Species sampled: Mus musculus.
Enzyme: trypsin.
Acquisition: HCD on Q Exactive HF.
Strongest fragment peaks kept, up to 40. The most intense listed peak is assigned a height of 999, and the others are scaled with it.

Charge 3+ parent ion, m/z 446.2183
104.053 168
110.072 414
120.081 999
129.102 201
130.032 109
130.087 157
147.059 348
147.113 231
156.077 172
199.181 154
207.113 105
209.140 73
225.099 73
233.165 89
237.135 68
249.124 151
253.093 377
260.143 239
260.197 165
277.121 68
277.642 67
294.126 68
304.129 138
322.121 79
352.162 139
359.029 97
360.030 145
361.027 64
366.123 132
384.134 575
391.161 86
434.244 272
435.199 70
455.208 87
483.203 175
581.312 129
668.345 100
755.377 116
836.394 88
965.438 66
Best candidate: MDHVVSSFC[Propionamide]IK [highly likely, 90%]
Modifications: propionamide on C9
Monoisotopic mass: 1335.6315 Da
Precursor error: +1.2 ppm
Cleavages seen: 8 of 10
Source protein: NACHT, LRR and PYD domains-containing protein 3 (Nlrp3, Q8R4B8)
Taxon: Mus musculus
Observed mass: 1335.633 Da
Residues the ladder does not order: M1-H3
Peak annotations:
y1+ +K 147.113
y2+ +I 260.197
y3+ +C[Propionamide] 434.244
y4+ +F 581.312
y5+ +S 668.345
y6+ +S 755.377
b3+ +MDH 384.134
b4+ +V 483.203
y1-H2O+ 129.102
y1-NH3+ 130.087
b3-H2O+ 366.123
a4+ 455.208
int(HV-CO) 209.140
int(DH-CO) 225.099
int(HV) 237.135
int(DH) 253.093
int(FC[Propionamide]-CO) 294.126
int(FC[Propionamide]) 322.121
int(DHV) 352.162
imm(M) 104.053
imm(H) 110.072
imm(F) 120.081